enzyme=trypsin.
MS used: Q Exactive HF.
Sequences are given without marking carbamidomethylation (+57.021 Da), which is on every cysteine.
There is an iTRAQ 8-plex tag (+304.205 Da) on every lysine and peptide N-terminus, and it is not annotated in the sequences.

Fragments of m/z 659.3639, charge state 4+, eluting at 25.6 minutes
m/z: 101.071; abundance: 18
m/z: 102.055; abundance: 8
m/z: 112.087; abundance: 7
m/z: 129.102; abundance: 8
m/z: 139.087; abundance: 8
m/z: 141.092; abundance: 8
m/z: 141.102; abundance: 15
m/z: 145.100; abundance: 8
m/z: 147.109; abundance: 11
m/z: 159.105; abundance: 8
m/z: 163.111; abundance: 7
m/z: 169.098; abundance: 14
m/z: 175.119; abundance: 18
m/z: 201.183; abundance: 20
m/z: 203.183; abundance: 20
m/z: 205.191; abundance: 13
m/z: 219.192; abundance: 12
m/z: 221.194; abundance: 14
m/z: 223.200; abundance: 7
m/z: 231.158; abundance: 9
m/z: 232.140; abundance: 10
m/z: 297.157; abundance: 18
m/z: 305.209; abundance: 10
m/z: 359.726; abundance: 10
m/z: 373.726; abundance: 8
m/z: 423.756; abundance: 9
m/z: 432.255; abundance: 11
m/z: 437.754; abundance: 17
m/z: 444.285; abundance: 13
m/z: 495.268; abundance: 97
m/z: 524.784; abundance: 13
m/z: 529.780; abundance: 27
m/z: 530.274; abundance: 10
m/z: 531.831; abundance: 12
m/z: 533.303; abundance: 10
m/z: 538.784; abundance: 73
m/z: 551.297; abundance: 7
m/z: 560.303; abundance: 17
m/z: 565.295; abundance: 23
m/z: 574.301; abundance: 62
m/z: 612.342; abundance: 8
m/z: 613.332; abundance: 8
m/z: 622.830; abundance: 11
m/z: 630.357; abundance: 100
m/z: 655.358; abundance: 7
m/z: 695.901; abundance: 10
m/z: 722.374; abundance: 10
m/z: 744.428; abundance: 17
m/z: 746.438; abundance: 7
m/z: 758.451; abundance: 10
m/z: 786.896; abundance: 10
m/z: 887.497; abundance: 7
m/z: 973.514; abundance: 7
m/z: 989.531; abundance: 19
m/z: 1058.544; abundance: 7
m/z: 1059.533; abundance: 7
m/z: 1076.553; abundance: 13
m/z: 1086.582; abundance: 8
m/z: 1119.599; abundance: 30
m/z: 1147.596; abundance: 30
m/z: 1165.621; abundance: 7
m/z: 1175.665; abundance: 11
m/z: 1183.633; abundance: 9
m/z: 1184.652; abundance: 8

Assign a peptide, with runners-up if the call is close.
RVGEQDSAPAQEKPTSLGR
Reliability: near certain, 99%

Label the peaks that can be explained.
| m/z | ion |
|---|---|
| 101.071 | immonium Q |
| 102.055 | immonium E |
| 112.087 | immonium R-NH3 |
| 141.102 | int AP-CO |
| 169.098 | int AP |
| 175.119 | y1 |
| 231.158 | b1++ |
| 232.140 | y2 |
| 297.157 | int PAQ |
| 373.726 | b4++ |
| 432.255 | y4 |
| 437.754 | b5++ |
| 495.268 | b6++ |
| 529.780 | b7-H2O++ |
| 530.274 | b7-NH3++ |
| 531.831 | y7++ |
| 533.303 | y5 |
| 538.784 | b7++ |
| 565.295 | b8-H2O++ |
| 574.301 | b8++ |
| 612.342 | y6-H2O |
| 613.332 | y6-NH3 |
| 622.830 | b9++ |
| 630.357 | y6 |
| 695.901 | y10++ |
| 722.374 | b11++ |
| 744.428 | y11++ |
| 746.438 | b4 |
| 786.896 | b12++ |
| 989.531 | b6 |
| 1058.544 | b7-H2O |
| 1059.533 | b7-NH3 |
| 1076.553 | b7 |
| 1119.599 | a8 |
| 1147.596 | b8 |

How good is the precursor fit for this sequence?
Compared with the calculated m/z (659.3659), the error amounts to -3.1 ppm.